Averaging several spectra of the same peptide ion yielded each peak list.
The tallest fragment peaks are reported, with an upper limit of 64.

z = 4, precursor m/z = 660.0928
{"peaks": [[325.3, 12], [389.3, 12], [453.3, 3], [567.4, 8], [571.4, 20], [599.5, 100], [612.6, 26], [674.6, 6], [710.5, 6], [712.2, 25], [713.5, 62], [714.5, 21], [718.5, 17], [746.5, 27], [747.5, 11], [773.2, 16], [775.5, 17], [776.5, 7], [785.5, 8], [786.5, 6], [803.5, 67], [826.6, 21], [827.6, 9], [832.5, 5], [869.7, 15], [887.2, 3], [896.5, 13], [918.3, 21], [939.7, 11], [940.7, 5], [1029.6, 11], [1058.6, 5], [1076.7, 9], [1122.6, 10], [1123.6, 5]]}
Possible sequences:
  RLAEEFGPEWAM(ox)QHIIPQVLEK | 0.95
PTMs: oxidation on M12
Chemical formula: C120H185N31O34S
Intensity explained: 84%
Cleavages seen: 11 of 21
Residues whose order the peaks leave open: R1-E5, A11-Q13, P17-V19, L20-K22
Labelled peaks: 599.5 [b5], 803.5 [b7], 713.5 [y6], 746.5 [b6], 612.6 [y15+++], 712.2 [y12++], 714.5 [y6 isotope], 826.6 [y7], 918.3 [y15++], 571.4 [a5], 775.5 [a7], 718.5 [a6], 869.7 [y14++], 389.3 [y3], 1029.6 [b9], 939.7 [y8], 747.5 [b6 isotope], 827.6 [y7 isotope], 1076.7 [y9], 785.5 [b7-H2O], 940.7 [y8 isotope], 453.3 [b4-NH3]

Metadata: The sample material stems from Zea mays. Fragmentation by HCD. Fragment m/z values are accurate only to about 0.5.